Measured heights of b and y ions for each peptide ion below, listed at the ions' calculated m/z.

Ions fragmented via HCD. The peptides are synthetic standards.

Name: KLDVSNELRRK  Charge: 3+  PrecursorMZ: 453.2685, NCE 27
MZ: 147.1128 RelativeIntensity: 1 assignment: y1,
MZ: 242.1863 RelativeIntensity: 2 assignment: b2,
MZ: 286.7032 RelativeIntensity: 10 assignment: y4++,
MZ: 357.2133 RelativeIntensity: 1 assignment: b3,
MZ: 451.7620 RelativeIntensity: 4 assignment: y7++,
MZ: 501.2962 RelativeIntensity: 18 assignment: y8++,
MZ: 558.8096 RelativeIntensity: 74 assignment: y9++,
MZ: 606.3464 RelativeIntensity: 3 assignment: b10++,
MZ: 615.3517 RelativeIntensity: 100 assignment: y10++,
MZ: 786.3992 RelativeIntensity: 2 assignment: b7

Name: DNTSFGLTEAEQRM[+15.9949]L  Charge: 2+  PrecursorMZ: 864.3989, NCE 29
MZ: 132.1019 RelativeIntensity: 1 assignment: y1,
MZ: 230.0771 RelativeIntensity: 71 assignment: b2,
MZ: 279.1373 RelativeIntensity: 11 assignment: y2,
MZ: 331.1248 RelativeIntensity: 43 assignment: b3,
MZ: 418.1569 RelativeIntensity: 14 assignment: b4,
MZ: 435.2384 RelativeIntensity: 26 assignment: y3,
MZ: 563.2970 RelativeIntensity: 42 assignment: y4,
MZ: 565.2253 RelativeIntensity: 3 assignment: b5,
MZ: 622.2467 RelativeIntensity: 12 assignment: b6,
MZ: 692.3396 RelativeIntensity: 34 assignment: y5,
MZ: 735.3308 RelativeIntensity: 8 assignment: b7,
MZ: 749.8640 RelativeIntensity: 6 assignment: y13++,
MZ: 763.3767 RelativeIntensity: 57 assignment: y6,
MZ: 892.4193 RelativeIntensity: 43 assignment: y7,
MZ: 993.4670 RelativeIntensity: 100 assignment: y8,
MZ: 1106.5510 RelativeIntensity: 22 assignment: y9,
MZ: 1163.5725 RelativeIntensity: 83 assignment: y10,
MZ: 1310.6409 RelativeIntensity: 24 assignment: y11,
MZ: 1397.6730 RelativeIntensity: 12 assignment: y12

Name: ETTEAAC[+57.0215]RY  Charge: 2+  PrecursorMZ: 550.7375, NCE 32
MZ: 231.0975 RelativeIntensity: 22 assignment: b2,
MZ: 338.1823 RelativeIntensity: 11 assignment: y2,
MZ: 498.2129 RelativeIntensity: 26 assignment: y3,
MZ: 569.2501 RelativeIntensity: 61 assignment: y4,
MZ: 640.2872 RelativeIntensity: 100 assignment: y5,
MZ: 769.3298 RelativeIntensity: 43 assignment: y6,
MZ: 870.3774 RelativeIntensity: 48 assignment: y7,
MZ: 971.4251 RelativeIntensity: 3 assignment: y8

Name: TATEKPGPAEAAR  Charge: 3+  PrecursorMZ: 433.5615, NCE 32
MZ: 173.0921 RelativeIntensity: 19 assignment: b2,
MZ: 175.1190 RelativeIntensity: 9 assignment: y1,
MZ: 246.1561 RelativeIntensity: 2 assignment: y2,
MZ: 307.6665 RelativeIntensity: 6 assignment: y6++,
MZ: 317.1932 RelativeIntensity: 8 assignment: y3,
MZ: 384.7036 RelativeIntensity: 14 assignment: y8++,
MZ: 446.2358 RelativeIntensity: 9 assignment: y4,
MZ: 448.7511 RelativeIntensity: 19 assignment: y9++,
MZ: 513.2723 RelativeIntensity: 5 assignment: y10++,
MZ: 517.2729 RelativeIntensity: 8 assignment: y5,
MZ: 563.7962 RelativeIntensity: 11 assignment: y11++,
MZ: 599.3148 RelativeIntensity: 4 assignment: y12++,
MZ: 614.3256 RelativeIntensity: 8 assignment: y6,
MZ: 671.3471 RelativeIntensity: 14 assignment: y7,
MZ: 685.3515 RelativeIntensity: 2 assignment: b7,
MZ: 768.3999 RelativeIntensity: 100 assignment: y8,
MZ: 896.4948 RelativeIntensity: 3 assignment: y9

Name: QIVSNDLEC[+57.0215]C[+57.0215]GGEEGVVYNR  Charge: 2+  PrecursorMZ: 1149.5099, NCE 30
MZ: 175.1190 RelativeIntensity: 22 assignment: y1,
MZ: 242.1499 RelativeIntensity: 73 assignment: b2,
MZ: 289.1619 RelativeIntensity: 36 assignment: y2,
MZ: 341.2183 RelativeIntensity: 29 assignment: b3,
MZ: 428.2504 RelativeIntensity: 3 assignment: b4,
MZ: 452.2252 RelativeIntensity: 100 assignment: y3,
MZ: 551.2936 RelativeIntensity: 99 assignment: y4,
MZ: 650.3621 RelativeIntensity: 11 assignment: y5,
MZ: 657.3203 RelativeIntensity: 13 assignment: b6,
MZ: 707.3835 RelativeIntensity: 58 assignment: y6,
MZ: 770.4043 RelativeIntensity: 2 assignment: b7,
MZ: 836.4261 RelativeIntensity: 36 assignment: y7,
MZ: 899.4469 RelativeIntensity: 2 assignment: b8,
MZ: 965.4687 RelativeIntensity: 16 assignment: y8,
MZ: 1022.4902 RelativeIntensity: 23 assignment: y9,
MZ: 1079.5116 RelativeIntensity: 61 assignment: y10,
MZ: 1239.5422 RelativeIntensity: 41 assignment: y11,
MZ: 1399.5729 RelativeIntensity: 65 assignment: y12,
MZ: 1528.6155 RelativeIntensity: 43 assignment: y13,
MZ: 1641.6996 RelativeIntensity: 16 assignment: y14,
MZ: 1756.7266 RelativeIntensity: 5 assignment: y15,
MZ: 1870.7694 RelativeIntensity: 4 assignment: y16,
MZ: 1957.8015 RelativeIntensity: 5 assignment: y17

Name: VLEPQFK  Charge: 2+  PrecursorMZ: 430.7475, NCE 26
MZ: 147.1128 RelativeIntensity: 5 assignment: y1,
MZ: 213.1598 RelativeIntensity: 64 assignment: b2,
MZ: 260.1499 RelativeIntensity: 2 assignment: y4++,
MZ: 294.1812 RelativeIntensity: 18 assignment: y2,
MZ: 342.2024 RelativeIntensity: 5 assignment: b3,
MZ: 381.2133 RelativeIntensity: 2 assignment: y6++,
MZ: 422.2398 RelativeIntensity: 6 assignment: y3,
MZ: 519.2925 RelativeIntensity: 100 assignment: y4,
MZ: 648.3351 RelativeIntensity: 74 assignment: y5,
MZ: 761.4192 RelativeIntensity: 51 assignment: y6

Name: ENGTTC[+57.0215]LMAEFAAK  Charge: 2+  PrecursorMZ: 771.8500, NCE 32
MZ: 147.1128 RelativeIntensity: 25 assignment: y1,
MZ: 218.1499 RelativeIntensity: 34 assignment: y2,
MZ: 244.0928 RelativeIntensity: 15 assignment: b2,
MZ: 289.1870 RelativeIntensity: 34 assignment: y3,
MZ: 301.1143 RelativeIntensity: 9 assignment: b3,
MZ: 436.2554 RelativeIntensity: 51 assignment: y4,
MZ: 503.2096 RelativeIntensity: 3 assignment: b5,
MZ: 565.2980 RelativeIntensity: 32 assignment: y5,
MZ: 636.3351 RelativeIntensity: 67 assignment: y6,
MZ: 767.3756 RelativeIntensity: 100 assignment: y7,
MZ: 880.4597 RelativeIntensity: 59 assignment: y8,
MZ: 1040.4904 RelativeIntensity: 64 assignment: y9,
MZ: 1141.5381 RelativeIntensity: 44 assignment: y10,
MZ: 1242.5857 RelativeIntensity: 8 assignment: y11,
MZ: 1299.6072 RelativeIntensity: 16 assignment: y12

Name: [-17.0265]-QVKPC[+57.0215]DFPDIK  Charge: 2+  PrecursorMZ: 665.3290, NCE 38
MZ: 147.1128 RelativeIntensity: 88 assignment: y1,
MZ: 260.1969 RelativeIntensity: 100 assignment: y2,
MZ: 339.2027 RelativeIntensity: 4 assignment: b3,
MZ: 375.2238 RelativeIntensity: 12 assignment: y3,
MZ: 436.2554 RelativeIntensity: 14 assignment: b4,
MZ: 472.2766 RelativeIntensity: 64 assignment: y4,
MZ: 496.2313 RelativeIntensity: 6 assignment: y8++,
MZ: 596.2861 RelativeIntensity: 11 assignment: b5,
MZ: 619.3450 RelativeIntensity: 26 assignment: y5,
MZ: 711.3130 RelativeIntensity: 26 assignment: b6,
MZ: 734.3719 RelativeIntensity: 9 assignment: y6,
MZ: 858.3815 RelativeIntensity: 22 assignment: b7,
MZ: 894.4026 RelativeIntensity: 11 assignment: y7,
MZ: 991.4553 RelativeIntensity: 42 assignment: y8,
MZ: 1070.4612 RelativeIntensity: 32 assignment: b9

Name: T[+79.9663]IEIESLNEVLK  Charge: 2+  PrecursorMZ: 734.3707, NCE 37
MZ: 147.1128 RelativeIntensity: 40 assignment: y1,
MZ: 260.1969 RelativeIntensity: 62 assignment: y2,
MZ: 295.1053 RelativeIntensity: 7 assignment: b2,
MZ: 359.2653 RelativeIntensity: 19 assignment: y3,
MZ: 424.1479 RelativeIntensity: 9 assignment: b3,
MZ: 488.3079 RelativeIntensity: 18 assignment: y4,
MZ: 602.3508 RelativeIntensity: 44 assignment: y5,
MZ: 715.4349 RelativeIntensity: 29 assignment: y6,
MZ: 802.4669 RelativeIntensity: 87 assignment: y7,
MZ: 931.5095 RelativeIntensity: 100 assignment: y8,
MZ: 1044.5935 RelativeIntensity: 85 assignment: y9,
MZ: 1173.6361 RelativeIntensity: 57 assignment: y10,
MZ: 1286.7202 RelativeIntensity: 13 assignment: y11

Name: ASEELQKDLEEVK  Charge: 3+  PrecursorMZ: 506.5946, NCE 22
MZ: 147.1128 RelativeIntensity: 2 assignment: y1,
MZ: 159.0764 RelativeIntensity: 23 assignment: b2,
MZ: 246.1812 RelativeIntensity: 6 assignment: y2,
MZ: 288.1190 RelativeIntensity: 1 assignment: b3,
MZ: 375.2238 RelativeIntensity: 1 assignment: y3,
MZ: 417.1616 RelativeIntensity: 2 assignment: b4,
MZ: 430.7398 RelativeIntensity: 6 assignment: y7++,
MZ: 451.2167 RelativeIntensity: 5 assignment: b8++,
MZ: 494.7691 RelativeIntensity: 5 assignment: y8++,
MZ: 504.2664 RelativeIntensity: 7 assignment: y4,
MZ: 530.2457 RelativeIntensity: 2 assignment: b5,
MZ: 551.3112 RelativeIntensity: 10 assignment: y9++,
MZ: 572.2800 RelativeIntensity: 1 assignment: b10++,
MZ: 615.8325 RelativeIntensity: 23 assignment: y10++,
MZ: 617.3505 RelativeIntensity: 3 assignment: y5,
MZ: 636.8013 RelativeIntensity: 2 assignment: b11++,
MZ: 658.3043 RelativeIntensity: 1 assignment: b6,
MZ: 680.3538 RelativeIntensity: 100 assignment: y11++,
MZ: 723.8698 RelativeIntensity: 82 assignment: y12++,
MZ: 732.3774 RelativeIntensity: 4 assignment: y6,
MZ: 901.4261 RelativeIntensity: 2 assignment: b8

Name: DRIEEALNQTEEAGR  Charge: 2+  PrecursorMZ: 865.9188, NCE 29
MZ: 175.1190 RelativeIntensity: 7 assignment: y1,
MZ: 232.1404 RelativeIntensity: 2 assignment: y2,
MZ: 272.1353 RelativeIntensity: 6 assignment: b2,
MZ: 303.1775 RelativeIntensity: 16 assignment: y3,
MZ: 432.2201 RelativeIntensity: 10 assignment: y4,
MZ: 514.2620 RelativeIntensity: 8 assignment: b4,
MZ: 561.2627 RelativeIntensity: 2 assignment: y5,
MZ: 585.7911 RelativeIntensity: 1 assignment: b10++,
MZ: 643.3046 RelativeIntensity: 8 assignment: b5,
MZ: 662.3104 RelativeIntensity: 3 assignment: y6,
MZ: 714.3417 RelativeIntensity: 2 assignment: b6,
MZ: 790.3690 RelativeIntensity: 3 assignment: y7,
MZ: 808.4053 RelativeIntensity: 100 assignment: y14++,
MZ: 827.4258 RelativeIntensity: 5 assignment: b7,
MZ: 904.4119 RelativeIntensity: 7 assignment: y8,
MZ: 941.4687 RelativeIntensity: 3 assignment: b8,
MZ: 1017.4960 RelativeIntensity: 5 assignment: y9,
MZ: 1069.5272 RelativeIntensity: 2 assignment: b9,
MZ: 1088.5331 RelativeIntensity: 9 assignment: y10,
MZ: 1170.5750 RelativeIntensity: 1 assignment: b10,
MZ: 1217.5757 RelativeIntensity: 6 assignment: y11,
MZ: 1299.6176 RelativeIntensity: 5 assignment: b11,
MZ: 1346.6183 RelativeIntensity: 3 assignment: y12,
MZ: 1428.6602 RelativeIntensity: 6 assignment: b12,
MZ: 1459.7023 RelativeIntensity: 5 assignment: y13,
MZ: 1499.6973 RelativeIntensity: 1 assignment: b13,
MZ: 1556.7188 RelativeIntensity: 2 assignment: b14

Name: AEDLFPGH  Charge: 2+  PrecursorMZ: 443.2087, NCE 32
MZ: 156.0768 RelativeIntensity: 44 assignment: y1,
MZ: 201.0870 RelativeIntensity: 27 assignment: b2,
MZ: 213.0982 RelativeIntensity: 16 assignment: y2,
MZ: 310.1510 RelativeIntensity: 100 assignment: y3,
MZ: 316.1139 RelativeIntensity: 23 assignment: b3,
MZ: 429.1980 RelativeIntensity: 1 assignment: b4,
MZ: 457.2194 RelativeIntensity: 23 assignment: y4,
MZ: 570.3035 RelativeIntensity: 2 assignment: y5,
MZ: 685.3304 RelativeIntensity: 8 assignment: y6

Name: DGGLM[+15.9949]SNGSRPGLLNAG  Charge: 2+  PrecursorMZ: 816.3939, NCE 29
MZ: 147.0764 RelativeIntensity: 8 assignment: y2,
MZ: 173.0557 RelativeIntensity: 10 assignment: b2,
MZ: 230.0771 RelativeIntensity: 84 assignment: b3,
MZ: 261.1194 RelativeIntensity: 27 assignment: y3,
MZ: 343.1612 RelativeIntensity: 42 assignment: b4,
MZ: 374.2034 RelativeIntensity: 13 assignment: y4,
MZ: 490.1966 RelativeIntensity: 27 assignment: b5,
MZ: 573.2538 RelativeIntensity: 6 assignment: b12++,
MZ: 577.2286 RelativeIntensity: 6 assignment: b6,
MZ: 629.7959 RelativeIntensity: 11 assignment: b13++,
MZ: 641.3617 RelativeIntensity: 60 assignment: y7,
MZ: 645.3170 RelativeIntensity: 6 assignment: y13++,
MZ: 686.3379 RelativeIntensity: 9 assignment: b14++,
MZ: 743.3594 RelativeIntensity: 7 assignment: b15++,
MZ: 778.8779 RelativeIntensity: 13 assignment: b16++,
MZ: 797.4628 RelativeIntensity: 18 assignment: y8,
MZ: 884.4948 RelativeIntensity: 14 assignment: y9,
MZ: 941.5163 RelativeIntensity: 57 assignment: y10,
MZ: 991.4261 RelativeIntensity: 53 assignment: b10,
MZ: 1055.5592 RelativeIntensity: 40 assignment: y11,
MZ: 1142.5913 RelativeIntensity: 100 assignment: y12,
MZ: 1258.5845 RelativeIntensity: 19 assignment: b13,
MZ: 1289.6267 RelativeIntensity: 29 assignment: y13,
MZ: 1371.6686 RelativeIntensity: 14 assignment: b14